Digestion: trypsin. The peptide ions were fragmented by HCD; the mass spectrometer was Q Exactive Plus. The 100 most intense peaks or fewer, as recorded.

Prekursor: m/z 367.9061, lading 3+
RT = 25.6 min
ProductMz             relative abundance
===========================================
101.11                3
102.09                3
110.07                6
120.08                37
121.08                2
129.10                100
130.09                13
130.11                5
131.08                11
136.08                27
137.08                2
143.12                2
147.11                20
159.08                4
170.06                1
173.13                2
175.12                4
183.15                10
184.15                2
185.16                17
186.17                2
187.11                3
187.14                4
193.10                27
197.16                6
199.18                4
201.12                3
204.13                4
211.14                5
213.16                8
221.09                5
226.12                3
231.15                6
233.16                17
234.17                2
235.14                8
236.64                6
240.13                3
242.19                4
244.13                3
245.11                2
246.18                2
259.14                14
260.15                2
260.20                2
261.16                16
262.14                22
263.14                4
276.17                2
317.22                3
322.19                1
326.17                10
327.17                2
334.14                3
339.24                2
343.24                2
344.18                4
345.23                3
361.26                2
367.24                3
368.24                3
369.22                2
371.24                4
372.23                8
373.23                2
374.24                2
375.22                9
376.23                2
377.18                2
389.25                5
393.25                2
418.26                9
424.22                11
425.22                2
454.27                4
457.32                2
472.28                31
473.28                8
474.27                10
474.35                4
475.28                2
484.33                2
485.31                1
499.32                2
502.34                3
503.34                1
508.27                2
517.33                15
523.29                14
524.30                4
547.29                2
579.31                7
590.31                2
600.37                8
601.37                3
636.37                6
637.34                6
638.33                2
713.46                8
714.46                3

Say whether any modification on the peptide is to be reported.
None to report.

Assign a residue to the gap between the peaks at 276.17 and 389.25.
A gap of 113.08 fits leucine or isoleucine (L/I), residue mass 113.08.

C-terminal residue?
K, lysine.

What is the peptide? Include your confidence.
KFIIKPIDK, probability 99%

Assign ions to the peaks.
129.10: y1-H2O; 120.08: Imm-F; 472.28: y4; 262.14: y2; 147.11: y1; 259.14: b2-NH3; 130.09: y1-NH3; 326.17: internal PID; 375.22: y3; 372.23: b3-NH3; 600.37: y5; 473.28: y4 iso1; 713.46: y6; 236.64: y4^2+; 130.11: y1-H2O iso1; 389.25: b3; 263.14: y2 iso1; 371.24: b3-H2O; 454.27: y4-H2O; 474.35: a4; 502.34: b4; 244.13: y2-H2O; 714.46: y6 iso1; 101.11: a1; 601.37: y5 iso1; 276.17: b2; 121.08: Imm-F iso1; 245.11: y2-NH3; 376.23: y3 iso1; 484.33: b4-H2O; 260.15: b2-NH3 iso1; 373.23: b3-NH3 iso1; 327.17: internal PID iso1; 339.24: internal IKP; 361.26: a3; 374.24: internal FII; 503.34: b4 iso1; 485.31: b4-NH3

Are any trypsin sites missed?
missed=1; after K1.

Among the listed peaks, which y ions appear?
y1, y2, y3, y4, y5 and y6.

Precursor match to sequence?
The calculated m/z equals 367.9059; accordingly, the error equals +0.6 ppm.

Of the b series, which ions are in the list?
b2, b3 and b4.